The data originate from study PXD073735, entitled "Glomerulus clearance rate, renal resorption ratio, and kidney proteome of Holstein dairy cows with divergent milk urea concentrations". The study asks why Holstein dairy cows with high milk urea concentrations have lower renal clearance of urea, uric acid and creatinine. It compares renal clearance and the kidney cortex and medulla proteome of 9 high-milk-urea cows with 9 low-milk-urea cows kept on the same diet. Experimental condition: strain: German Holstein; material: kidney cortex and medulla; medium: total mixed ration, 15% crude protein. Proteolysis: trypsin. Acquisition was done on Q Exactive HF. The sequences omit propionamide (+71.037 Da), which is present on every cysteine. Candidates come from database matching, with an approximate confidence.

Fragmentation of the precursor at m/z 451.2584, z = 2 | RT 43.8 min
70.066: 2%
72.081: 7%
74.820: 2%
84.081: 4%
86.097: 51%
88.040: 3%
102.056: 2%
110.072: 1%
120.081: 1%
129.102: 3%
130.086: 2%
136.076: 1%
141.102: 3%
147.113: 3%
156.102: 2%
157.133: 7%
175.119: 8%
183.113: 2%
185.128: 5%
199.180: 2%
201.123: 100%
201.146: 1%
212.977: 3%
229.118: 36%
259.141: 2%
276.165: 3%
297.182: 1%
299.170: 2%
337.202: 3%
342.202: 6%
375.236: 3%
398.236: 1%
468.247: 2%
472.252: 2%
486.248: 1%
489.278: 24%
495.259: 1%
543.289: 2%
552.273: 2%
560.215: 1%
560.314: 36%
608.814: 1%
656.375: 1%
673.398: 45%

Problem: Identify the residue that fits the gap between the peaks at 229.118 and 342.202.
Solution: The gap comes to 113.084. The residue that fits is leucine or isoleucine (L/I), residue mass 113.084.

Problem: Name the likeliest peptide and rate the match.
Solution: DILANVTR
Chance of being right: 99%

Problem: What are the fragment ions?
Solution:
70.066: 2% ?
72.081: 7% imm(V)
74.820: 2% ?
84.081: 4% ?
86.097: 51% imm(L/I)
88.040: 3% a1
102.056: 2% ?
110.072: 1% ?
120.081: 1% ?
129.102: 3% ?
130.086: 2% ?
136.076: 1% ?
141.102: 3% ?
147.113: 3% ?
156.102: 2% ?
157.133: 7% internal-LA-28
175.119: 8% y1
183.113: 2% ?
185.128: 5% internal-LA
199.180: 2% ?
201.123: 100% a2
201.146: 1% ?
212.977: 3% ?
229.118: 36% b2
259.141: 2% y2-17
276.165: 3% y2
297.182: 1% ?
299.170: 2% internal-LAN
337.202: 3% y6^2+
342.202: 6% b3
375.236: 3% y3
398.236: 1% ?
468.247: 2% ?
472.252: 2% y4-17
486.248: 1% ?
489.278: 24% y4
495.259: 1% ?
543.289: 2% y5-17
552.273: 2% ?
560.215: 1% ?
560.314: 36% y5
608.814: 1% ?
656.375: 1% y6-17
673.398: 45% y6

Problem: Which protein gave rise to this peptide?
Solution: Aldehyde oxidase 1 (AOX1, P48034), residues 317 to 324 (not unique: other genes encoding it, 1).

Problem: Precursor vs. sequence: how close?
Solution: Theoretical m/z = 451.2587, thus error = -0.7 ppm.